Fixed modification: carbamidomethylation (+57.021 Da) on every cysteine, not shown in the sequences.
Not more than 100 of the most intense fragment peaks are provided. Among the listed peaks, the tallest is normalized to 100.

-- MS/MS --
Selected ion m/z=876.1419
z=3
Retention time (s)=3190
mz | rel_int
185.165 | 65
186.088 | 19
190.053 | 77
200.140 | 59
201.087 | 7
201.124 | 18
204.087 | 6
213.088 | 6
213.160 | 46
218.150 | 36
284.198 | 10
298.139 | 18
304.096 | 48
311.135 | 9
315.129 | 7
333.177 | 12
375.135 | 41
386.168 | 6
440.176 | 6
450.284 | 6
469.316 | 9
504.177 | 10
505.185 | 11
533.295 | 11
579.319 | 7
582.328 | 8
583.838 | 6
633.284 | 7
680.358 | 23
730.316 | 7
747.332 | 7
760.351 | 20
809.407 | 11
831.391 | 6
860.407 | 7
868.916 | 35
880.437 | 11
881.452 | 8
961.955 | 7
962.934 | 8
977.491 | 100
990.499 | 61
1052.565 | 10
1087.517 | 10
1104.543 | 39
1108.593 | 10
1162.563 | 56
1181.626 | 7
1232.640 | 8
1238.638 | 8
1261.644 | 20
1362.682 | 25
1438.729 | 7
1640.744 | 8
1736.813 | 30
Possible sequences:
1) VIAKGPGLEKDGVTVGQPAEFTVDAK - secure, 99%
Modifications: none; Formula: C117H192N30O38; Calculated monoisotopic mass: 2625.4014 Da; Error: +0.9 ppm; Intensity explained: 50%; Backbone bonds with an ion: 14 of 25; Protein match: Uncharacterized protein (DPMN_118122, A0A9D4JN80); Position in protein: 450-475
Annotated peaks:
- 185.165: a2
- 186.088: int. GQ
- 200.140: y2-H2O
- 201.087: int. AE
- 201.124: y2-NH3
- 213.160: b2
- 218.150: y2
- 284.198: b3
- 298.139: int. PAE
- 333.177: y3
- 469.316: b5
- 533.295: y5
- 680.358: y6
- 809.407: y7
- 880.437: y8
- 881.452: y17++
- 977.491: y9
- 1162.563: y11
- 1261.644: y12
- 1362.682: y13

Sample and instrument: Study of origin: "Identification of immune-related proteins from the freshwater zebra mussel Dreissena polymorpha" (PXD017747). Species: Dreissena polymorpha. The proteins had been digested by trypsin. Analysis was carried out on Q Exactive HF.